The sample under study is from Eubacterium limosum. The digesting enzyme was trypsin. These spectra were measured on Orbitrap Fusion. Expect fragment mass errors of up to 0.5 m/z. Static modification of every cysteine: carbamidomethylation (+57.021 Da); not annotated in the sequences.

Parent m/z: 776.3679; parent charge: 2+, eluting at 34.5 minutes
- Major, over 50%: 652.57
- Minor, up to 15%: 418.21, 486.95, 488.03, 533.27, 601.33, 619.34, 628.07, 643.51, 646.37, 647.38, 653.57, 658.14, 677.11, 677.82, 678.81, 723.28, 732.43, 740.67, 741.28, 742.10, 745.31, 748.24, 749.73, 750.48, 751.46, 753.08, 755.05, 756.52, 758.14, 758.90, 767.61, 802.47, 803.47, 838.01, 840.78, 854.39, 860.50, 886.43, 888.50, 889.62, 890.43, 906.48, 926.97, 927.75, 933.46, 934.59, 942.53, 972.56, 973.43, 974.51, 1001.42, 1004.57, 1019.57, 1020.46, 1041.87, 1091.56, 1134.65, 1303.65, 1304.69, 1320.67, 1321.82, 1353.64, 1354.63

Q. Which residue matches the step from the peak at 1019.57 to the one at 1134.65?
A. Observed 115.08, residue mass 115.03, matched to aspartate (D).

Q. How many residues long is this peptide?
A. Length: 14 residues.

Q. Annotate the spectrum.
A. 418.21 -> y3 +WGR, 533.27 -> y4 +D, 646.37 -> y5 +L, 745.31 -> y6 +V, 802.47 -> y7 +G, 933.46 -> y8 +M, 1004.57 -> y9 +A, 1091.56 -> y10 +S, 1303.65 -> y12 +PD, 652.57 -> y12^2, 619.34 -> b6, 750.48 -> b7 +M, 906.48 -> b9 +GV, 1019.57 -> b10 +L, 1134.65 -> b11 +D, 1320.67 -> b12 +W, 601.33 -> b6-H2O, 732.43 -> b7-H2O, 888.50 -> b9-H2O, 767.61 -> p-H2O^2, 647.38 -> y5 iso1, 751.46 -> b7 iso1, 803.47 -> y7 iso1, 934.59 -> y8 iso1, 1020.46 -> b10 iso1, 1304.69 -> y12 iso1, 1321.82 -> b12 iso1

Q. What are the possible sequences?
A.
1. FTPDSAMGVLDWGR	firm, 99%

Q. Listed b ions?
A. b6, b7, b9, b10, b11 and b12.